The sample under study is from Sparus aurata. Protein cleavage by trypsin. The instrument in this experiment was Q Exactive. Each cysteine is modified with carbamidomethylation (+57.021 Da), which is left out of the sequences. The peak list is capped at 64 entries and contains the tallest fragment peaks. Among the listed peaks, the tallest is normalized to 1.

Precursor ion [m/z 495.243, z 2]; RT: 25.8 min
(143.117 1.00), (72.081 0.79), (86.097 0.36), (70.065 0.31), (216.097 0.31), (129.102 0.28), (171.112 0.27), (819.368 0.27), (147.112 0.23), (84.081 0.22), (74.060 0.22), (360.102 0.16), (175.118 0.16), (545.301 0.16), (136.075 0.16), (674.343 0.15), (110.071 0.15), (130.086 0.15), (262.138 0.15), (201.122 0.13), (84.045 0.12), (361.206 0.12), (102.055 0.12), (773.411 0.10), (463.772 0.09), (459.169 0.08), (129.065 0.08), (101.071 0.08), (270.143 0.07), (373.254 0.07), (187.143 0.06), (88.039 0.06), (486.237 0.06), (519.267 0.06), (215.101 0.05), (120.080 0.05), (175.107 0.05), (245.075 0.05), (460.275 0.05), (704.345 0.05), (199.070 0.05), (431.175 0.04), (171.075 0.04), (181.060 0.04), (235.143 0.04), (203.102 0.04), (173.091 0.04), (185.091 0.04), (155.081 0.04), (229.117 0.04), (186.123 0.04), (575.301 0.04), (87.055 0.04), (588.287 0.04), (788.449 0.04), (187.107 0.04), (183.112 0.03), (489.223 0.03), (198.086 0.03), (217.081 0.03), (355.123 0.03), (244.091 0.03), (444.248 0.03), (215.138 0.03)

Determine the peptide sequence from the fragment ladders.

In neutral form, the 2+ precursor at m/z 495.243 has a mass of 988.471 Da.

With water plus a proton (19.018) as the starting point, the y ladder from the C-terminus reads:
y1 147.112: +128.094 = K
y2 262.138: +115.026 = D
y3 361.206: +99.068 = V
y4 460.275: +99.069 = V
y5 575.301: +115.026 = D
y6 704.345: +129.044 = E
y7 819.368: +115.023 = D
How far from the last y ion to MH+? 170.11 = maybe A + V, or G + L/I; order not shown

These steps get as far as (170.11 Da)DEDVVDK, leaving the gaps open.

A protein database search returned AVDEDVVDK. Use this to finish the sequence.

AV weighs 170.106, for the gap of 170.11.
Whole peptide: calculated 988.471 Da, measured 988.471.

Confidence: 0.99
Fragment ions:
| m/z | ion |
|---|---|
| 143.12 | a(2) |
| 72.08 | imm(V) |
| 129.10 | y(1)-H2O |
| 171.11 | b(2) |
| 819.37 | y(7) |
| 147.11 | y(1) |
| 84.08 | imm(K-NH3) |
| 360.10 | internal DED |
| 130.09 | y(1)-NH3 |
| 262.14 | y(2) |
| 84.05 | imm(E-H2O) |
| 361.21 | y(3) |
| 102.06 | imm(E) |
| 459.17 | internal VDED |
| 88.04 | imm(D) |
| 486.24 | p-H2O(2+) |
| 460.28 | y(4) |
| 704.35 | y(6) |
| 575.30 | y(5) |
Looks chimeric with: TNVEGDVVR, charge 2, m/z 494.76; its peaks: y(1) 175.12, b(2) 216.10, y(3) 373.25, y(5) 545.30, y(6) 674.34, y(7) 773.41